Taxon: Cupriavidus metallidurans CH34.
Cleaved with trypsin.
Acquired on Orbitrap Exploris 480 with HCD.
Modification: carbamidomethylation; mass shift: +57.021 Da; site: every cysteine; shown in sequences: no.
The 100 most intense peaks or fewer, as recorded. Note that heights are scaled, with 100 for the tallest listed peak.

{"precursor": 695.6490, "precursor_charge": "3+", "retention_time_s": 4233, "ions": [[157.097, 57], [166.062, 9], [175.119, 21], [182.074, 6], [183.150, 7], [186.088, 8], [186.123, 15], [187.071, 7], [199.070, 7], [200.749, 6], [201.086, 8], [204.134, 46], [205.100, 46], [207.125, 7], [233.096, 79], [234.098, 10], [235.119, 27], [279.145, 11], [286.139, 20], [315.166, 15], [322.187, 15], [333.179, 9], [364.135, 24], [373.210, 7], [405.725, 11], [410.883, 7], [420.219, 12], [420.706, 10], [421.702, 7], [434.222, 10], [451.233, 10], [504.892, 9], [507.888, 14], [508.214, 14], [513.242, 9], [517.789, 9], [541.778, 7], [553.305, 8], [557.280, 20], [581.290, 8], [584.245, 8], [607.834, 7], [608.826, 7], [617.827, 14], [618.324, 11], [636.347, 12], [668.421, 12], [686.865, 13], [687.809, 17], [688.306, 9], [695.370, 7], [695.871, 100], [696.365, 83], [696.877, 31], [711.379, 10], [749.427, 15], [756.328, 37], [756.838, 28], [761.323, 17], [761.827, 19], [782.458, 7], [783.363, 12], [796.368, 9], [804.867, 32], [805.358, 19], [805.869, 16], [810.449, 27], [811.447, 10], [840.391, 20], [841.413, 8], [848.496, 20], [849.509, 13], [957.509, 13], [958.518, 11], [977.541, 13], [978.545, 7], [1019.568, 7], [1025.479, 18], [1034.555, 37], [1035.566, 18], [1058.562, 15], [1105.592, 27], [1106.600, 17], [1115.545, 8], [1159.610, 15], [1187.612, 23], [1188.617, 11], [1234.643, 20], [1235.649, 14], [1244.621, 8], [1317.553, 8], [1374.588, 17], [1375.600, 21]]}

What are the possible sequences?
TMMLPHGYEGQGPEHSSAR (99%)

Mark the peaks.
175.119: y1
205.100: a2
233.096: b2
234.098: b2 13C
279.145: y5++
364.135: b3
420.219: y4
420.706: y8++
513.242: y10++
557.280: y5
584.245: int(PHGYE)
687.809: y13++
688.306: y13++ 13C
756.328: y14++
783.363: y7
804.867: y15++
840.391: y8
1025.479: y10
1374.588: y13
1375.600: y13 13C

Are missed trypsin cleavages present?
Zero missed sites.